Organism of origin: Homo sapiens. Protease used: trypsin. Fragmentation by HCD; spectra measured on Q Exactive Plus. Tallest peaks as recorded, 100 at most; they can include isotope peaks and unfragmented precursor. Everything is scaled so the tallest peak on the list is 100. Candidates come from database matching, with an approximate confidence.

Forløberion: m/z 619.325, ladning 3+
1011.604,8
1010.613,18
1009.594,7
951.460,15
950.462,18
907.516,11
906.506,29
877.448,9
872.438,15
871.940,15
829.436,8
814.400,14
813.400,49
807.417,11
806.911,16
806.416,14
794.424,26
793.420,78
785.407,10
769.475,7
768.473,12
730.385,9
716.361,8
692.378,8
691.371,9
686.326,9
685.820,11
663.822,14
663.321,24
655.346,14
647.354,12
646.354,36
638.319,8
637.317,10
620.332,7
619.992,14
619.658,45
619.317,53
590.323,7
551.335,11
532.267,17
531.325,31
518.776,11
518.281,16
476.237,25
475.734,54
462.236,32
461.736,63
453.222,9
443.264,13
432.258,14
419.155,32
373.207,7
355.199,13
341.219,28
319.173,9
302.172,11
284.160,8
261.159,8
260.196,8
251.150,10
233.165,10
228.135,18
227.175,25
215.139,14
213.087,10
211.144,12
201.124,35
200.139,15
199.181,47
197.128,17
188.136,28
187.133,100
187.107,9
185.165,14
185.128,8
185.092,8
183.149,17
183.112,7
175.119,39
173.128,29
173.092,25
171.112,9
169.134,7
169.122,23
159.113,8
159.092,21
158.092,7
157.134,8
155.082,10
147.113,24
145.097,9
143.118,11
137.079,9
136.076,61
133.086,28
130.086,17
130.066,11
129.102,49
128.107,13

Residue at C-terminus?
R (arginine).

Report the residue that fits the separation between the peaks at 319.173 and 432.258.
Here the gap is 113.085, a match for leucine or isoleucine (L/I) with its residue mass of 113.084.

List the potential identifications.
{"INDRWQHLFDVIGSR": 0.99}

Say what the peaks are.
| m/z | ion |
|---|---|
| 158.092 | y1-NH3 |
| 159.092 | immonium W |
| 175.119 | y1 |
| 200.139 | a2 |
| 228.135 | b2 |
| 319.173 | y3 |
| 432.258 | y4 |
| 475.734 | b7++ |
| 476.237 | b7++ iso1 |
| 531.325 | y5 |
| 646.354 | y6 |
| 647.354 | y6 iso1 |
| 663.321 | b10++ |
| 663.822 | b10++ iso1 |
| 785.407 | a6 |
| 793.420 | y7 |
| 794.424 | y7 iso1 |
| 813.400 | b6 |
| 814.400 | b6 iso1 |
| 871.940 | y14++ |
| 872.438 | y14++ iso1 |
| 906.506 | y8 |
| 907.516 | y8 iso1 |
| 950.462 | b7 |
| 951.460 | b7 iso1 |

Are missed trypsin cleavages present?
1 skipped, after R4.

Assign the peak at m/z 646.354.
The m/z 646.354 peak is y6, meaning the last 6 residues (DVIGSR), charge 1+.

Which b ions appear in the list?
b2, b6, b7 and b10.

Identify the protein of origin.
Nesprin-2 (SYNE2, Q8WXH0), residues 5999 to 6013.